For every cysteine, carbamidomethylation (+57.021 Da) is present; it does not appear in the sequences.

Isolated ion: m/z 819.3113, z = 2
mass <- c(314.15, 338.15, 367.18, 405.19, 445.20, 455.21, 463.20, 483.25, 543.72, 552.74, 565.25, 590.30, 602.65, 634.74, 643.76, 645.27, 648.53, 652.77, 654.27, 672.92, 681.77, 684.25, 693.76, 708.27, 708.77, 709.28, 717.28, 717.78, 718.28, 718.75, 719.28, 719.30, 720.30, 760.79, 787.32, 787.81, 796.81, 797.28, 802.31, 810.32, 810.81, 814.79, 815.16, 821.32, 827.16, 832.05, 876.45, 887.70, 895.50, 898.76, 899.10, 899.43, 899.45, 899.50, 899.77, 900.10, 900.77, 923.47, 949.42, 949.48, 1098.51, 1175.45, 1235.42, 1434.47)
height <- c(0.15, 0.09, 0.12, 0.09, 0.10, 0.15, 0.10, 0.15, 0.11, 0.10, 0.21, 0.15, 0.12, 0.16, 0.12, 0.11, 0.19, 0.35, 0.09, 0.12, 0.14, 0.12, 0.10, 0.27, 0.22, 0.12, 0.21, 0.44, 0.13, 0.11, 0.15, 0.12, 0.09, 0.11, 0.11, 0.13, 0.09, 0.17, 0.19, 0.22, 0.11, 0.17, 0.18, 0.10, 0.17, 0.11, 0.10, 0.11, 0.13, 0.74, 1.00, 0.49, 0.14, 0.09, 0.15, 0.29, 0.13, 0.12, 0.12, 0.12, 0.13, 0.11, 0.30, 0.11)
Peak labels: [(463.20, "y3 +EEW"), (1235.42, "y10"), (719.28, "y12^2 +MA"), (1175.45, "b11"), (652.77, "b12^2 +E"), (445.20, "y3-18"), (314.15, "b3-18"), (821.32, "b8-17"), (810.32, "parent-18^2")]
Suggested sequence: EAMASSNM[+15.9949]HEAEEW - probable, 90%
Formula: C66H96N18O27S2; Precursor error: -3.2 ppm; Share of listed intensity explained: 14%; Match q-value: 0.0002; Taxon: Homo sapiens; Order taken from the database: E1-A2, M3-A4, S5-A11, E13-W14

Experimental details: Material from Homo sapiens was analysed. The sample: material: neural retina; clinical group: healthy (no visual impairment). The protease used was chymotrypsin. The instrument was timsTOF Pro 2. Fragments were measured at unit resolution, so match them within 0.5 m/z.